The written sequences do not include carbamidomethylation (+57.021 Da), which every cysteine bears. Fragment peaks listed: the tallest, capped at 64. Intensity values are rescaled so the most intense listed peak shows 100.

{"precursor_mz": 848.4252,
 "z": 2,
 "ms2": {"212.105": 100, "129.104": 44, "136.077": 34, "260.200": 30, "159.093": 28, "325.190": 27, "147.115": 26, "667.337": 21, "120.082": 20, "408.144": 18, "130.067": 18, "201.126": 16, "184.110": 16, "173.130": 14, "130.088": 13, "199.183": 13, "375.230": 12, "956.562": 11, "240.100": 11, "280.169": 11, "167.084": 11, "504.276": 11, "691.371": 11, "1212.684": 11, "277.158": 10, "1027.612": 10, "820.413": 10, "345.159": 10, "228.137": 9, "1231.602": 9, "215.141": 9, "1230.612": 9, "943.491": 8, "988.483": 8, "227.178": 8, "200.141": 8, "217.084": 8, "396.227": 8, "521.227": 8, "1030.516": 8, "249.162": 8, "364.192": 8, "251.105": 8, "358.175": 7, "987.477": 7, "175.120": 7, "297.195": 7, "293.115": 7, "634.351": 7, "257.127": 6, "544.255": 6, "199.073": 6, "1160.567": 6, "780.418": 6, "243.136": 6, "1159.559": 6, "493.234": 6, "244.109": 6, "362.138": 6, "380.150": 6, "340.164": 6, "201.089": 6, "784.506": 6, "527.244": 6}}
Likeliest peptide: [Acetyl]-VPNIAESYLYEDIK, probability 99%
Formula: C78H118N16O26; Monoisotopic mass: 1694.8403 Da; Precursor error: -2.6 ppm; Cleavages seen: 10 of 13
Labelled peaks: y1 at 147.115; y2 at 260.200; y3 at 375.230; y4 at 504.276; y5 at 667.337; y6 at 780.418; y7 at 943.491; y8 at 1030.516; y9 at 1159.559; y10 at 1230.612; y1-H2O at 129.104; y1-NH3 at 130.088; a3 at 325.190; int. ESY-H2O at 362.138; int. SYL at 364.192; int. ESY at 380.150; int. PNIA at 396.227; int. YED at 408.144; int. ESYL at 493.234; int. LYED at 521.227; imm Y at 136.077; y9 M+1 at 1160.567; y10 M+1 at 1231.602

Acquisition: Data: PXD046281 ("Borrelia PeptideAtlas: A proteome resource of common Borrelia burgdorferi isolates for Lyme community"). Sampled organism(s): Borreliella burgdorferi. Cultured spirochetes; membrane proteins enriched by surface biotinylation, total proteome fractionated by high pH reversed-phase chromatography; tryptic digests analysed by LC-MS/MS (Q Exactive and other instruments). Sample details: strain: B31; time: stationary phase; method: Q Exactive.